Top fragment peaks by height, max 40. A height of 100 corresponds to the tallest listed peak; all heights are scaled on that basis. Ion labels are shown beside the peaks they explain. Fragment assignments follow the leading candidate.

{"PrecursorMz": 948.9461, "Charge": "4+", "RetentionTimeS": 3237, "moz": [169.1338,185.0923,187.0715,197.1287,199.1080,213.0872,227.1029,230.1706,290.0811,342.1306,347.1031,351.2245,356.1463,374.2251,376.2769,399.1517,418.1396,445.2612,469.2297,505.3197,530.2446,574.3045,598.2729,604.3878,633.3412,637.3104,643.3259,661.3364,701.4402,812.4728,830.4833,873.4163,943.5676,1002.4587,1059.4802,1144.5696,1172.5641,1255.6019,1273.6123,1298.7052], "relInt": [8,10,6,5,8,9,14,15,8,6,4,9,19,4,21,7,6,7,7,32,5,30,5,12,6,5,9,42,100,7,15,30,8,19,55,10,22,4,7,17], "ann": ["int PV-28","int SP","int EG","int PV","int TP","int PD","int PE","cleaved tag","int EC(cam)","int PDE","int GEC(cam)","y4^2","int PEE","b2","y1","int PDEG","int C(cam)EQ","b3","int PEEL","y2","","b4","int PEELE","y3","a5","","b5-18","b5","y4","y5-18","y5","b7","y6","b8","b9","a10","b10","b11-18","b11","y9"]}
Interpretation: (tmt)-GSAESPDEGITTTEGEGEC(cam)EQTPEELEPVEK(tmt) (firm, 99%)
Mods: a TMT 6/10/11-plex tag on the N-terminus, carbamidomethylation on C19 and a TMT 6/10/11-plex tag on K31
Monoisotopic mass: 3791.7461 Da
Error: +2.4 ppm
Residues whose order the peaks leave open: G1-S2, P6-D7, T12-T22, P23-E25

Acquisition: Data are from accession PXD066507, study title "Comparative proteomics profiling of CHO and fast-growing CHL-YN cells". The sample originates from Cricetulus griseus. Recorded for this sample: tmt channels: CHO-K1-IgG cells, CHL-YN-IgG cells, lung tissue (triplicates); fraction: 24. Digestion of the proteins employed trypsin. Recorded with HCD fragmentation (instrument: Orbitrap Fusion Lumos).